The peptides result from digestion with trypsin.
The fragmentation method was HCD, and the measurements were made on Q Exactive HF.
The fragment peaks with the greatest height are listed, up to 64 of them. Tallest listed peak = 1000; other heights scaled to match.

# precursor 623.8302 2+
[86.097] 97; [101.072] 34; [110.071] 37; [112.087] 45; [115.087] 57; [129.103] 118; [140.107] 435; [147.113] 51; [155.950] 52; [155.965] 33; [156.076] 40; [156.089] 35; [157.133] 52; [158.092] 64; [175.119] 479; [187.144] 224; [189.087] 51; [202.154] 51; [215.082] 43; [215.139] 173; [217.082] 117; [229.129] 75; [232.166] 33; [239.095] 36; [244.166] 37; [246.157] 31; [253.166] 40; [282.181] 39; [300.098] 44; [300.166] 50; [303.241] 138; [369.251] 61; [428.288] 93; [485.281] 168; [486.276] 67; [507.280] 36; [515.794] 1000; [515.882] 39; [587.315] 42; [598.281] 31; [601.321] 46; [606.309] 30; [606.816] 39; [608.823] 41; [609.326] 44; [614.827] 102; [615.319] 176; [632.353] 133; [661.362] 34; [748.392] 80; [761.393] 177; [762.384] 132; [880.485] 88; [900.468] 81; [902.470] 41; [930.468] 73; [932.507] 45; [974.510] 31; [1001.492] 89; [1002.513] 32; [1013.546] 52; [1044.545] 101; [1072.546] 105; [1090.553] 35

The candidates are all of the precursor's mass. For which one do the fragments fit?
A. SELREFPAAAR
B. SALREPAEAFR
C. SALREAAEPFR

SELREFPAAAR, candidate A. Count of matched b and y ions: 11 for A, 2 for B and 2 for C.

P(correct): 99%
Annotated peaks: {"imm L/I": 86.097, "imm R-NH3": 112.087, "y1-NH3": 158.092, "y1": 175.119, "a2": 189.087, "b2": 217.082, "y2-NH3": 229.129, "y2": 246.157, "y3-NH3": 300.166, "y5": 485.281, "y9-NH3(2+)": 507.280, "y9(2+)": 515.794, "a5": 587.315, "b5-NH3": 598.281, "precursor-H2O(2+)": 614.827, "b5": 615.319, "y6": 632.353, "y7": 761.393, "b6": 762.384, "y8-NH3": 900.468, "a8": 902.470, "b8": 930.468, "y9-NH3": 1013.546, "a10": 1044.545, "b10": 1072.546}